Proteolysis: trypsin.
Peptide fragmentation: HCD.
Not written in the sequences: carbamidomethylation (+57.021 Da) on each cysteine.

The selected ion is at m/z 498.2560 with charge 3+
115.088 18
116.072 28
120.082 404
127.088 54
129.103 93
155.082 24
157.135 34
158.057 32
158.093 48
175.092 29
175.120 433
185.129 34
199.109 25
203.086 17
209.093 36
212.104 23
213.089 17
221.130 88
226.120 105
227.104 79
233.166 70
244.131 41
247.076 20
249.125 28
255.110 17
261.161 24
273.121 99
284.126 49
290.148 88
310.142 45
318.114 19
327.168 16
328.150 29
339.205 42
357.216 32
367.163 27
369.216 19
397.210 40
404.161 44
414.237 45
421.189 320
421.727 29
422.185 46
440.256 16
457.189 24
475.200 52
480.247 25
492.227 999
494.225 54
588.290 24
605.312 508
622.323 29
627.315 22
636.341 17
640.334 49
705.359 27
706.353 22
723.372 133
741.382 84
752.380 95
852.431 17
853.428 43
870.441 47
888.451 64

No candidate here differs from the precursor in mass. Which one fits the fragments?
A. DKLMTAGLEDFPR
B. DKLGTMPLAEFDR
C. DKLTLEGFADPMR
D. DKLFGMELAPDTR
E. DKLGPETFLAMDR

Answer: E
Compare the matched b and y ions: 4 for A, 5 for B, 3 for C, 3 for D and 13 for E.

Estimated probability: 99%
Labelled peaks:
  120.082 imm F
  127.088 internal GP-CO
  155.082 internal GP
  157.135 internal LA-CO
  158.093 y(1)-NH3
  175.092 internal AM-CO
  175.120 y(1)
  185.129 internal LA
  199.109 b(4)-NH3(2+)
  203.086 internal AM
  221.130 internal TF-CO
  226.120 b(2)-H2O
  227.104 b(2)-NH3
  233.166 internal FL-CO
  244.131 b(2)
  247.076 internal MD
  249.125 internal TF
  261.161 internal FL
  273.121 y(2)-NH3
  284.126 internal GPE
  290.148 y(2)
  310.142 internal PET-H2O
  318.114 internal AMD
  328.150 internal PET
  339.205 b(3)-H2O
  357.216 b(3)
  397.210 b(4)-NH3
  404.161 y(3)-NH3
  414.237 b(4)
  421.189 y(3)
  475.200 y(4)-NH3
  492.227 y(4)
  588.290 y(5)-NH3
  605.312 y(5)
  622.323 b(6)-H2O
  640.334 b(6)
  723.372 b(7)-H2O
  741.382 b(7)
  752.380 y(6)
  853.428 y(7)
  870.441 b(8)-H2O
  888.451 b(8)